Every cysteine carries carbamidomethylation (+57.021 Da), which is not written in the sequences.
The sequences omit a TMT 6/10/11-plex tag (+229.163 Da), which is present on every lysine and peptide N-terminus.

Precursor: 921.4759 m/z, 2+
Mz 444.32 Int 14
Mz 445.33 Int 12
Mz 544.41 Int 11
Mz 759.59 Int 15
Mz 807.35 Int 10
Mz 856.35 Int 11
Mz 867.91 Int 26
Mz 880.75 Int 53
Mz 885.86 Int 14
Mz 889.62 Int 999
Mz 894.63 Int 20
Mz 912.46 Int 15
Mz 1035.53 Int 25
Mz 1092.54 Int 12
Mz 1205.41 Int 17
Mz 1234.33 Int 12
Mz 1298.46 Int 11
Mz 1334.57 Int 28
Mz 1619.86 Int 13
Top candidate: SQVTNYLGIEWM[+15.9949]R
Conf.: 90%
Mods: oxidation on M12
Share of listed intensity explained: 6%
Cleavages seen: 3 of 12
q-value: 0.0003
Source protein: Glycine amidinotransferase, mitochondrial (GATM, P50440)
Position in protein: 270-282
Protein's organism: Homo sapiens
Precursor neutral mass: 1840.937 Da
Order not fixed by the main ion series: S1-L7, I9-E10, W11-R13
Assigned peaks:
- a(6), 894.63
- b(7), 1035.53
- b(8), 1092.54
- b(10), 1334.57

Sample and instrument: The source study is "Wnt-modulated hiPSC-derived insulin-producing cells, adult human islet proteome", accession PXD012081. The sample was sourced from Homo sapiens. Protease: trypsin. Which instrument and fragmentation? Orbitrap Fusion and CID. Expect fragment mass errors of up to 0.5 m/z.